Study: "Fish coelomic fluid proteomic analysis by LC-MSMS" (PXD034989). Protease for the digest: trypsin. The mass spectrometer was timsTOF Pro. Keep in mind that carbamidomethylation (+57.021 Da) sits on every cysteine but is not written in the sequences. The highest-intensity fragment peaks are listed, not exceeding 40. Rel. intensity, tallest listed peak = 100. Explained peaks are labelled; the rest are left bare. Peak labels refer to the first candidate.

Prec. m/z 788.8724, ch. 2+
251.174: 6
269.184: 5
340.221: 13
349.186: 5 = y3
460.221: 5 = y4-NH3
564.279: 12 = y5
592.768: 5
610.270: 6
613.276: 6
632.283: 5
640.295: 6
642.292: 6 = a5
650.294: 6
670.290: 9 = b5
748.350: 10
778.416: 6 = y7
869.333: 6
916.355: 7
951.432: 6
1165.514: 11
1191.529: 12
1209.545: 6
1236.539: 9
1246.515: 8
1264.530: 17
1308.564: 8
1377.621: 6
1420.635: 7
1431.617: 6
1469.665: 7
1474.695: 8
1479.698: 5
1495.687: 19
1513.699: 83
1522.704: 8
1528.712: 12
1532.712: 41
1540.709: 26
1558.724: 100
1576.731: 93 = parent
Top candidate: LMDFYETISQAMK
Conf.: 0.90
Chemical formula: C70H109N15O22S2
Error: -0.7 ppm
Explained intensity: 22%
Cleavages seen: 4 of 12
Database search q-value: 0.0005
Source protein: Apolipoprotein A-I (apoa1, Q91488)
Order not fixed by the main ion series: L1-Y5, T7-I8, S9-Q10, A11-K13